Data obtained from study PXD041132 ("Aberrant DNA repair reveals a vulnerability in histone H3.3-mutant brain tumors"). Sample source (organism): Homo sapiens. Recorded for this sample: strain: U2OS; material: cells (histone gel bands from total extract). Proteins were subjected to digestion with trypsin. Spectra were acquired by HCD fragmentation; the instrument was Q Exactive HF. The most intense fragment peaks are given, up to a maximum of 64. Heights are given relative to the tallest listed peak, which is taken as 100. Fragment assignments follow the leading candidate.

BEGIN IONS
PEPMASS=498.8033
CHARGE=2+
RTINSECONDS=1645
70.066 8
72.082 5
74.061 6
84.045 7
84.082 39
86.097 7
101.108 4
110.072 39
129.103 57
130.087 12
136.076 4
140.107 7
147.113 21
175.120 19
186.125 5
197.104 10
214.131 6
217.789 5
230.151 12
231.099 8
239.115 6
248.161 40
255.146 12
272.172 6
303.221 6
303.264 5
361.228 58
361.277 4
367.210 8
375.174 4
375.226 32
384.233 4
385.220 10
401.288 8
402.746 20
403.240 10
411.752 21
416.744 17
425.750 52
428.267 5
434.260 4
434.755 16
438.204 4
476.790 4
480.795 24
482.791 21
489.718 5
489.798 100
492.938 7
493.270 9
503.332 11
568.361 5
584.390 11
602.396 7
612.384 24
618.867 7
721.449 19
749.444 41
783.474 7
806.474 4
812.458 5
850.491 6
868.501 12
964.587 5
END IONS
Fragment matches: y1 at 147.113; y2 at 248.161; y3 at 385.220; y6 at 783.474; b2 at 214.131; b4 at 428.267; b5 at 612.384; b6 at 749.444; b6^2+ at 375.226; b7 at 850.491; b7^2+ at 425.750; y1-H2O at 129.103; y1-NH3 at 130.087; y2-H2O at 230.151; y3-H2O at 367.210; b2-NH3 at 197.104; b7-H2O^2+ at 416.744; a5 at 584.390; a6 at 721.449; parent-H2O^2+ at 489.798; int HT at 239.115; Imm-T at 74.061; Imm-K-NH3 at 84.082; Imm-L/I at 86.097; Imm-K at 101.108; Imm-H at 110.072
Best candidate: GRLTK(+56.03)HTK (probable, 90%)
Modifications: propionylation on K5
Molecular formula: C43H77N15O12
Bond coverage: 5 of 7
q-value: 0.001
Protein: Large ribosomal subunit protein eL36 (RPL36, Q9Y3U8)
Organism: Homo sapiens
Precursor neutral mass: 995.592 Da